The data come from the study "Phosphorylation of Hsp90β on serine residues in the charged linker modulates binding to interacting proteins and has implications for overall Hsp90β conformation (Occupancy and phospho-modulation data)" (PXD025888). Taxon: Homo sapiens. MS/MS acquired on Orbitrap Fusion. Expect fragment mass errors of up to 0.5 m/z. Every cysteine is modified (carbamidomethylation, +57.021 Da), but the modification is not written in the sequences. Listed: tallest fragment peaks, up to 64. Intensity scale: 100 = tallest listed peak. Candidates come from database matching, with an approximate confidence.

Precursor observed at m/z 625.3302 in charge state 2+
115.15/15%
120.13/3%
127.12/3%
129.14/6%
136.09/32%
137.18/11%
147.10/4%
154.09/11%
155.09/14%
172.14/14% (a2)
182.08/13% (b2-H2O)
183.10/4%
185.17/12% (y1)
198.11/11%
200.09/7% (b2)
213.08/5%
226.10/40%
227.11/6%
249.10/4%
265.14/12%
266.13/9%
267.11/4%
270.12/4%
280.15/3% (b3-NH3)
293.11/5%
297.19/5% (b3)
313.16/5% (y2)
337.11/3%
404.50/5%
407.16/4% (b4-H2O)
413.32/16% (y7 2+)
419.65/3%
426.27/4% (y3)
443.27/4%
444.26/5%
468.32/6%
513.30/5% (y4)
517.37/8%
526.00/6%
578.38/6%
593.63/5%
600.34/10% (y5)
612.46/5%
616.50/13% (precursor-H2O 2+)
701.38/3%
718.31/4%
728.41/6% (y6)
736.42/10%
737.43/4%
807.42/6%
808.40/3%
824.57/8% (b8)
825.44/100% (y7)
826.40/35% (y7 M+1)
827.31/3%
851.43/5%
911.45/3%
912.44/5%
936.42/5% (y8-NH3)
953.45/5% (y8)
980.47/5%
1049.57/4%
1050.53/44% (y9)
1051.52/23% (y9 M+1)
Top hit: QAPQPQSSLQR[Label:13C(6)15N(4)], 99%
Modifications: a heavy SILAC label on R11
Monoisotopic mass: 1248.6450 Da
Error: +0.7 ppm
Share of listed intensity explained: 52%
Protein: Transcriptional repressor p66-beta (GATAD2B, Q8WXI9)
Location: 510-520
Organism: Homo sapiens
Observed mass: 1248.646 Da